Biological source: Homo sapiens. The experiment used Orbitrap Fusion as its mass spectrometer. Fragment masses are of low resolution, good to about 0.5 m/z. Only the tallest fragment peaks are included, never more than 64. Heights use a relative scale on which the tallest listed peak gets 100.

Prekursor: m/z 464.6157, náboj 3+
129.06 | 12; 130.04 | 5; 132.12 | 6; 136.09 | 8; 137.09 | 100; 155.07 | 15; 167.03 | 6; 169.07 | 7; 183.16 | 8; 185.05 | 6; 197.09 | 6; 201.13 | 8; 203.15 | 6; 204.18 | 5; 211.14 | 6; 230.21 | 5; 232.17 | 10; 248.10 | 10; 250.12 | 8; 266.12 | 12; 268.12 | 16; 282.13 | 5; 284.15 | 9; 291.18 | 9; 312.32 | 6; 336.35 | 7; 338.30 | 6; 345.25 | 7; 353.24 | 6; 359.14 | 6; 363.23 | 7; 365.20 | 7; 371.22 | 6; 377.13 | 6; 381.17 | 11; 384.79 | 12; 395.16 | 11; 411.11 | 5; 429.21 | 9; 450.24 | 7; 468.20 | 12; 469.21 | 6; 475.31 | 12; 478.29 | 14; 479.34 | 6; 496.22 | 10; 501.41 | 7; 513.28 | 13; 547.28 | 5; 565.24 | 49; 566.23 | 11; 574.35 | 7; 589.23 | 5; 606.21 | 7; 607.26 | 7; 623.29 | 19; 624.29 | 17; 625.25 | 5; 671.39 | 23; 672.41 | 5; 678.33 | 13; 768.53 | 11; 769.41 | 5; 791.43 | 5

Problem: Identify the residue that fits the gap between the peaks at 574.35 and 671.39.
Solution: The peaks are 97.04 apart, matching proline (P) with residue mass 97.05.

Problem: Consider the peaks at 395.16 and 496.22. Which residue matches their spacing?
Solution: The difference is 101.06, which corresponds to threonine (T), residue mass 101.05.

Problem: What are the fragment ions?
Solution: 137.09 -> y1-H2O; 671.39 -> y6; 155.07 -> y1; 478.29 -> b4-H2O; 384.79 -> y7 2+; 468.20 -> a4; 266.12 -> b2; 475.31 -> y4; 768.53 -> y7; 395.16 -> b3; 496.22 -> b4; 248.10 -> b2-H2O; 291.18 -> y2; 336.35 -> y6 2+; 574.35 -> y5; 606.21 -> b5-H2O; 377.13 -> b3-H2O; 479.34 -> b4-H2O M+1; 672.41 -> y6 M+1; 769.41 -> y7 M+1

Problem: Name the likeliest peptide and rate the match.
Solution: {"K[+8.0142]EETQPPVALK[+8.0142]K[+8.0142]": "almost certain"}

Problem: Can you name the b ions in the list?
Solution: b2, b3 and b4.

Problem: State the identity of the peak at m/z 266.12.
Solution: Ion b2 is the peak at m/z 266.12: the first 2 residues (KE), charge 1+.

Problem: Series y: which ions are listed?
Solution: y1, y2, y4, y5, y6 and y7.

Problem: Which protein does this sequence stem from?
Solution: SERPINE1 mRNA-binding protein 1 (SERBP1, Q8NC51), residues 92 to 103.